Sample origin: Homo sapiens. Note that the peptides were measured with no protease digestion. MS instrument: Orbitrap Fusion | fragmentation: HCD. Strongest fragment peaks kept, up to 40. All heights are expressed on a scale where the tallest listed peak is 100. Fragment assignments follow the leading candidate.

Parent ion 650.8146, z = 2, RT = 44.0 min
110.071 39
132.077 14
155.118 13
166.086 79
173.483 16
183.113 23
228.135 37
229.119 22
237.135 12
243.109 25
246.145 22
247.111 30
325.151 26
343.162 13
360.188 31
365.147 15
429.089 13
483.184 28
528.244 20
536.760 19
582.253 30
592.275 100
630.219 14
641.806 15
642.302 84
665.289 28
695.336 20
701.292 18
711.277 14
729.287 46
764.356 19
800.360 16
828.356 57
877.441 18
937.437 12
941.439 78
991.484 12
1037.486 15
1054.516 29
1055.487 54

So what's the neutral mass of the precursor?
Taking the proton mass 1.00728 off the m/z and then multiplying by 2 gives 1299.615 Da.

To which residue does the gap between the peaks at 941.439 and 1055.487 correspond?
Observed difference: 114.048. Matching residue: asparagine (N). Residue mass: 114.043.

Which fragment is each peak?
ion	m/z
y2 +QV	246.145
y3 +N	360.188
y9	1054.516
b2 +VM[Oxidation]	247.111
b6	729.287
b6^2	365.147
b7 +V	828.356
b8 +I	941.439
b9 +N	1055.487
b9^2	528.244
b10^2 +Q	592.275
y2-H2O	228.135
y2-NH3	229.119
y3-NH3	343.162
b2-CH4SO	183.113
b6-CH4SO	665.289
b6-H2O	711.277
b7-CH4SO	764.356
b8-CH4SO	877.441
b9-CH4SO	991.484
a6	701.292
a7	800.360
p-H2O^2	641.806
p-NH3^2	642.302
internal-HV	237.135
internal-NQ	243.109
internal-DETH	483.184
immonium H	110.071

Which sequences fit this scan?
{"VM[Oxidation]DETHVINQV": "high, 99%"}